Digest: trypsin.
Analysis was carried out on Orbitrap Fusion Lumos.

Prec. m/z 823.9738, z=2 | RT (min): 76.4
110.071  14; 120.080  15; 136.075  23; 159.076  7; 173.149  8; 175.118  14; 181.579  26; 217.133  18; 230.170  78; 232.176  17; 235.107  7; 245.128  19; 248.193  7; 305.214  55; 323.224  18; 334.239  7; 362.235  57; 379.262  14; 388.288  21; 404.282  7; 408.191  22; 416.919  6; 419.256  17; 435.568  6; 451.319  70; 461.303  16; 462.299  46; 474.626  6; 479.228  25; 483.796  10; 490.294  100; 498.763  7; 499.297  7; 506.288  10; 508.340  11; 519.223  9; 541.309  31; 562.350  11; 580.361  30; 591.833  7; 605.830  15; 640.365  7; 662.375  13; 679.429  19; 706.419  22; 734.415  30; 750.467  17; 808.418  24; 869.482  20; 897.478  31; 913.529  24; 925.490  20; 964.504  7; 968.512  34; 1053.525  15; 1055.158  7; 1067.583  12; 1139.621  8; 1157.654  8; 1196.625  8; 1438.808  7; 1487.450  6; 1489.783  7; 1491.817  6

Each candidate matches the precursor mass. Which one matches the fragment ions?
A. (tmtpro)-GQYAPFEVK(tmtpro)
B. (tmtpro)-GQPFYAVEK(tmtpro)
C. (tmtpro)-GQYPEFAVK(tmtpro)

B; (tmtpro)-GQPFYAVEK(tmtpro). Tally of matched b and y ions: 7 for A, 13 for B and 5 for C.

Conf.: 0.99
Ions assigned:
451.32: y1
580.36: y2
679.43: y3
750.47: y4
913.53: y5
1157.65: y7
362.24: b1
490.29: b2
734.42: b4
897.48: b5
968.51: b6
1067.58: b7
1196.63: b8
562.35: y2-H2O
334.24: a1
462.30: a2
706.42: a4
869.48: a5
217.13: internal PF-CO
235.11: internal YA
245.13: internal PF
408.19: internal PFY
479.23: internal PFYA
120.08: F immonium
136.08: Y immonium
305.21: intact tag